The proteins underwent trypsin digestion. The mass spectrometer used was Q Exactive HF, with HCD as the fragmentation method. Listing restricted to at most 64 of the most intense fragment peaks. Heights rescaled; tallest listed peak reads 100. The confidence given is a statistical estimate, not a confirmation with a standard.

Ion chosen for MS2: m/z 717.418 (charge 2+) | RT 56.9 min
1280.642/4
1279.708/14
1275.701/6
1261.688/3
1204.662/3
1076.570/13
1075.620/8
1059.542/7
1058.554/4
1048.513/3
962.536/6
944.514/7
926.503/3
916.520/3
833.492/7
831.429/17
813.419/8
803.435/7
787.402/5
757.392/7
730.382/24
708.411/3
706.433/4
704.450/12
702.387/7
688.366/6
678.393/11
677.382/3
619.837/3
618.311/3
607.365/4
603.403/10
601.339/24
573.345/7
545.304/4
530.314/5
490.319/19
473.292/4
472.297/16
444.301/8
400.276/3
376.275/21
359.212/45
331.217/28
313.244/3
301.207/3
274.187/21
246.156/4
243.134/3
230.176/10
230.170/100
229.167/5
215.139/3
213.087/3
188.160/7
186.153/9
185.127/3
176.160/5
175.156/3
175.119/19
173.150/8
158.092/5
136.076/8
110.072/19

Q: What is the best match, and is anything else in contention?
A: (+229.16)-ELEETLNK(+229.16) - 99%

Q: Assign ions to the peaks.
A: 376.28 is y1; 490.32 is y2; 603.40 is y3; 704.45 is y4; 833.49 is y5; 962.54 is y6; 1075.62 is y7; 359.21 is b1; 472.30 is b2; 601.34 is b3; 730.38 is b4; 831.43 is b5; 944.51 is b6; 1058.55 is b7; 473.29 is y2-17; 813.42 is b5-18; 926.50 is b6-18; 331.22 is a1; 444.30 is a2; 573.35 is a3; 702.39 is a4; 803.44 is a5; 916.52 is a6; 708.41 is parent-18^2+; 215.14 is int TL; 243.13 is int LE; 230.17 is whole tag